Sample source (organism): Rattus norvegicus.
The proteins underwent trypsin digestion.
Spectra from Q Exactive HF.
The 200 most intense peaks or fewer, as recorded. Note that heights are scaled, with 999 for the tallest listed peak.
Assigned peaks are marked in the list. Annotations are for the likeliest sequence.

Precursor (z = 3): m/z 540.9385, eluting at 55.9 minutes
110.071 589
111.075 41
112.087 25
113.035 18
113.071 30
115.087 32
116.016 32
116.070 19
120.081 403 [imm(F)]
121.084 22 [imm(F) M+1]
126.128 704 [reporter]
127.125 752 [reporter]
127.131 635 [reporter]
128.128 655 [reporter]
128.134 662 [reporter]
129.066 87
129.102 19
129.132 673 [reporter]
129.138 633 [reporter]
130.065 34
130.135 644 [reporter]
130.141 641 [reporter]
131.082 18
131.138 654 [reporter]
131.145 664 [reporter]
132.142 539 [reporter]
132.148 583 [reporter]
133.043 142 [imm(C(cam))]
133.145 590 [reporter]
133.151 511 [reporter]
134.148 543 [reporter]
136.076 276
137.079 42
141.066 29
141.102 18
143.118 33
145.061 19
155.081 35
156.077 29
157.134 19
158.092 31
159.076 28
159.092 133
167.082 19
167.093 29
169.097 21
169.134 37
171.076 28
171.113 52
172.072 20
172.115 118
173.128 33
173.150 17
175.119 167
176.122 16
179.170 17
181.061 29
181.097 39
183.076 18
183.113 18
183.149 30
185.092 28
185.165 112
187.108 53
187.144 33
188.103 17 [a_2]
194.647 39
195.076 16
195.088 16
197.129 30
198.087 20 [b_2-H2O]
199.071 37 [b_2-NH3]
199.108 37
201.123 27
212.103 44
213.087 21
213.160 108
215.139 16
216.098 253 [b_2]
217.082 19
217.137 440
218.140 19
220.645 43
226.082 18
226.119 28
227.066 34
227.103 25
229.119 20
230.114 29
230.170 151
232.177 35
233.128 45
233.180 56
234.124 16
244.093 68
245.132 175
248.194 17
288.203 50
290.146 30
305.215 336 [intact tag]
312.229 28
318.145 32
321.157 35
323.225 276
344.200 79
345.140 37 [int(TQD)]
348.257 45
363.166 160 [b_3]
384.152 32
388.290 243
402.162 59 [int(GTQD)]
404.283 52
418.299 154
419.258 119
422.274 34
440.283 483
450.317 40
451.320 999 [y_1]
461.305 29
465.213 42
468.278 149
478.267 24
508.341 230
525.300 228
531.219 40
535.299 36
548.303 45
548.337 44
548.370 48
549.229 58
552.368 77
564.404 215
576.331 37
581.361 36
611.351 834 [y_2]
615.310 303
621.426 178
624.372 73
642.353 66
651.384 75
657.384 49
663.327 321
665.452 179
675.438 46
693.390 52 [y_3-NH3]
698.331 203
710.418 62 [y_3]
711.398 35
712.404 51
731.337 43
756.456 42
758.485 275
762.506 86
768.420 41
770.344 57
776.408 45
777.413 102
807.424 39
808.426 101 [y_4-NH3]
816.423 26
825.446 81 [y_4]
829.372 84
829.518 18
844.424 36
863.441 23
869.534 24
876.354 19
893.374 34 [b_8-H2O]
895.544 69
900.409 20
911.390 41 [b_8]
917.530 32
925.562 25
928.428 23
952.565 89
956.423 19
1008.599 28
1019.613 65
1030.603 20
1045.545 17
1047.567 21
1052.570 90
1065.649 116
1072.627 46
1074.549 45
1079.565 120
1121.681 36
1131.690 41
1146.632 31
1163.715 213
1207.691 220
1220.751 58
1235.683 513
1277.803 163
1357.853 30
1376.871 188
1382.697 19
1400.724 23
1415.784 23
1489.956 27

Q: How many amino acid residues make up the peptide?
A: 11 residues long.

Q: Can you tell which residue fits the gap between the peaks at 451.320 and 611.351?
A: It works out to 160.031, which fits cysteine (C) with carbamidomethylation (residue mass 160.031).

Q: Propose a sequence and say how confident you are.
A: TNFFGTQDVC[Carbamidomethyl]K[TMTpro] [high]